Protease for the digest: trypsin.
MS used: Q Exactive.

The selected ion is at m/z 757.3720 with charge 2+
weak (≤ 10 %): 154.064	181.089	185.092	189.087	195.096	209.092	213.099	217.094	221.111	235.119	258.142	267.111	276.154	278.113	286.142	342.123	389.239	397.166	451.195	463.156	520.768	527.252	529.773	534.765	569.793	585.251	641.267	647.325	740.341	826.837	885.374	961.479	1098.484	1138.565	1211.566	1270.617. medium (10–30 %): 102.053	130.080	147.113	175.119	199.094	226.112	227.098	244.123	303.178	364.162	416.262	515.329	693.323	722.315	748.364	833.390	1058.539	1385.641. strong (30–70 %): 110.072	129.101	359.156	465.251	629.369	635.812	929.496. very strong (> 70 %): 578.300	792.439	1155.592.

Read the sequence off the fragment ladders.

The 2+ precursor ion, m/z 757.3720, has neutral mass 1512.729 Da.

y fragments, read from the C-terminus, starting with one water and one proton (19.018):
y1 175.119: +156.101 = R
y2 303.178: +128.059 = Q
y3 416.262: +113.084 = L/I
y4 515.329: +99.067 = V
y5 629.369: +114.040 = N
y6 792.439: +163.070 = Y
y7 929.496: +137.057 = H
y8 1058.539: +129.043 = E
y9 1155.592: +97.053 = P
y10 1270.617: +115.025 = D
y11 1385.641: +115.024 = D
Last y -> MH+ (whole peptide): 128.10 = K

Stepping through the b ions from the N-terminus, beginning from a proton (1.007):
b 359.156: +358.149 = unidentified residues
b 585.251: +226.095 = a gap, perhaps E + P
b 722.315: +137.064 = H
b 885.374: +163.059 = Y
b 1098.484: +213.110 = a gap, perhaps G + R, or N + V
b 1211.566: +113.082 = L/I
Step from the final b ion to the whole peptide (MH+ - H2O): 284.16 = a gap, perhaps Q + R

Matched peptide: KDDPEHYNVIQR. Calculated mass: 1512.732 Da. These steps cannot tell L from I.

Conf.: confident, 99%
Ion assignments:
175.119,y1+
303.178,y2+
416.262,y3+
515.329,y4+
629.369,y5+
792.439,y6+
929.496,y7+
465.251,y7++
1058.539,y8+
529.773,y8++
1155.592,y9+
578.300,y9++
1270.617,y10+
635.812,y10++
1385.641,y11+
693.323,y11++
359.156,b3+
585.251,b5+
722.315,b6+
885.374,b7+
1098.484,b9+
1211.566,b10+
520.768,y8-H2O++
1138.565,y9-NH3+
748.364,prec-H2O++
267.111,int. EH
278.113,int. YN
364.162,int. PEH
641.267,int. PEHYN
740.341,int. PEHYNV
110.072,H immonium